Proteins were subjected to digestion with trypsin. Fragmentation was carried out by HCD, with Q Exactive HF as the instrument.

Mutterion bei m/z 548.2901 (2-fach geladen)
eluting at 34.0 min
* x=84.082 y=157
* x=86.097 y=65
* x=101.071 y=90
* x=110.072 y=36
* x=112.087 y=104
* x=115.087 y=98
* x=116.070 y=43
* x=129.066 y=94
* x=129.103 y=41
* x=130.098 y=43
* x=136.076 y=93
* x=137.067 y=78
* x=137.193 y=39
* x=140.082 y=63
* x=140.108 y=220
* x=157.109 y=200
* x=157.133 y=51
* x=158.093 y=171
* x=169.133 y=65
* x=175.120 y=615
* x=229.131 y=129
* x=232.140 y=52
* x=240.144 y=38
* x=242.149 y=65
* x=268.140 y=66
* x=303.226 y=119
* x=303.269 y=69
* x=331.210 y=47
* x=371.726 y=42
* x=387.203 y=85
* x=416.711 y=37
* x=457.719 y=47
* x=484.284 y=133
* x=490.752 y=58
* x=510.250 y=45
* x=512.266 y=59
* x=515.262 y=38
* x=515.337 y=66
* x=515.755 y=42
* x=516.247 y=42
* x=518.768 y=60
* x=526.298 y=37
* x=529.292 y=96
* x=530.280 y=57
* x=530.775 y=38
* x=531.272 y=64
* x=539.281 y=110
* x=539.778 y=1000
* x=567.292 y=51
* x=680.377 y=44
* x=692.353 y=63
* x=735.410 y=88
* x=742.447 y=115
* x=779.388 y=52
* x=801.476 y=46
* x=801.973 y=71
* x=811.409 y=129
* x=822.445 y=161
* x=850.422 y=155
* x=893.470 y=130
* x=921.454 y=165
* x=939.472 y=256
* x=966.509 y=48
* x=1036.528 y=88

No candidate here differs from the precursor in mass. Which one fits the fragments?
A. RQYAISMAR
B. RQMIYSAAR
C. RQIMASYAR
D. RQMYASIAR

Answer: B (RQMIYSAAR).

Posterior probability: 99%
Ions assigned: precursor-17(2+) (539.778), y1 (175.120), y8 (939.472), y1-18 (157.109), y1-17 (158.093), b8 (921.454), b7 (850.422), a8 (893.470), y2-17 (229.131), y7 (811.409), precursor-18(2+) (539.281), imm R-17 (112.087), b4 (529.292), imm Y (136.076), imm Q (101.071), y4-17 (387.203), b2-17 (268.140), imm L/I (86.097), b5 (692.353), b4-17 (512.266), b6 (779.388), y5 (567.292), y6 (680.377), b7-18(2+) (416.711)